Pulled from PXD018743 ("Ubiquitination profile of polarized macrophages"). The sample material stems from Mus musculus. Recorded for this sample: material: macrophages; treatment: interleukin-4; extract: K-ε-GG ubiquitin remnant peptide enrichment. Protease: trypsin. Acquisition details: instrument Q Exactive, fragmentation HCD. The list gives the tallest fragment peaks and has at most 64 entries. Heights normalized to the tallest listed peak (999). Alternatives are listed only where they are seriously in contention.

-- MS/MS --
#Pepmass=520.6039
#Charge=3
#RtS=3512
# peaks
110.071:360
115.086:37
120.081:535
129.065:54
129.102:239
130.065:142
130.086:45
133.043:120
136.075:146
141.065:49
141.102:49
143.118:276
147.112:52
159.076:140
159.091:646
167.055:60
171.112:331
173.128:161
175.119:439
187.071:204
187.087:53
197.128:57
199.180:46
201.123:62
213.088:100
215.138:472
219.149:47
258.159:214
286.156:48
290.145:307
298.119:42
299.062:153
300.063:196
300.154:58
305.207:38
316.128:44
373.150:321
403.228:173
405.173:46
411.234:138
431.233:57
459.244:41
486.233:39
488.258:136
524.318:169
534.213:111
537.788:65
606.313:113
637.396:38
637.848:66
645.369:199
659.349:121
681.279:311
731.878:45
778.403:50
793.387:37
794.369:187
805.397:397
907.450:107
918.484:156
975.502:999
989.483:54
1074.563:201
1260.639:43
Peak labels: 133.043 imm C(cam), 143.118 a2, 159.076 internal GE-CO, 159.091 imm W, 171.112 b2, 175.119 y1, 187.071 internal GE, 258.159 internal WV-CO, 286.156 internal WV, 290.145 y2, 298.119 internal EW-H2O, 300.154 b3, 316.128 internal EW, 373.150 internal GEW, 403.228 y3, 486.233 b4, 488.258 y7++, 537.788 y8++, 645.369 y4, 805.397 y5, 918.484 y6, 975.502 y7, 1074.563 y8, 1260.639 y9
Suggested sequence: LGEWVGLC(+57.02)K(+114.04)IDR (99%)
Modifications: carbamidomethylation on C8 and a diglycine remnant of ubiquitin on K9
Theoretical neutral mass: 1558.7926 Da
Error: -1.7 ppm
Matched intensity: 54%
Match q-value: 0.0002
Protein: Small ribosomal subunit protein eS12 (Rps12, P63323)
Protein positions: 85-96
Measured neutral mass: 1558.790 Da
Residues whose order the peaks leave open: L1-G2